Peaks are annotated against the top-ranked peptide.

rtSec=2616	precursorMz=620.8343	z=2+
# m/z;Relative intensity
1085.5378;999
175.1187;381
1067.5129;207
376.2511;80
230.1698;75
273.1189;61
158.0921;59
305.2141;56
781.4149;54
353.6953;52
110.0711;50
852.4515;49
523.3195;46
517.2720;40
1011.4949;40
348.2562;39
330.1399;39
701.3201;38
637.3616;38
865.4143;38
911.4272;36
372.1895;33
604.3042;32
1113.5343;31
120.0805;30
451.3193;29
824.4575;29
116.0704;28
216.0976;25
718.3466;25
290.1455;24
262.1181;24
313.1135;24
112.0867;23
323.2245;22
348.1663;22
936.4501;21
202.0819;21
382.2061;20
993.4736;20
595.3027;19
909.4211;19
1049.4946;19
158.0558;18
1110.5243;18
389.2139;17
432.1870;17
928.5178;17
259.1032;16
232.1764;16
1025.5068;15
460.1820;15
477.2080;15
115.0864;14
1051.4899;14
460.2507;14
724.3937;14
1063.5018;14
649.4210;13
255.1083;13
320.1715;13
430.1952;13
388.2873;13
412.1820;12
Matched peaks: 112.0867 (imm R-NH3), 120.0805 (imm F), 158.0921 (y1-NH3), 175.1187 (y1), 216.0976 (int(SGA)), 259.1032 (int(NSG)), 273.1189 (y2-NH3), 290.1455 (y2), 305.2141 (tag ion), 330.1399 (int(NSGA)), 348.2562 (a1), 372.1895 (y3-NH3), 376.2511 (b1), 389.2139 (y3), 460.2507 (y4), 517.2720 (y5), 523.3195 (b2), 604.3042 (y6), 637.3616 (b3), 701.3201 (y7-NH3), 718.3466 (y7), 724.3937 (b4), 781.4149 (b5), 824.4575 (a6), 852.4515 (b6), 865.4143 (y8)
Likeliest peptide: [+304.2071]-AFNSGAVDR [secure, 99%]
Calculated monoisotopic mass: 1239.6532 Da
Intensity explained: 39%
Backbone bonds with an ion: 8 of 8
Protein: 26S proteasome non-ATPase regulatory subunit 13 (Psmd13, Q9WVJ2)
Residues: 239-247
Protein's organism: Mus musculus
Measured neutral mass: 1239.654 Da
Stretches of unproven order: none

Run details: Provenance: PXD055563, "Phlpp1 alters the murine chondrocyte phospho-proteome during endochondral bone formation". organism=Mus musculus. Sample conditions: material: chondrocytes; extract: total protein (unenriched); fraction: 01. Proteolytic enzyme: trypsin. The instrument used was Orbitrap Fusion Lumos.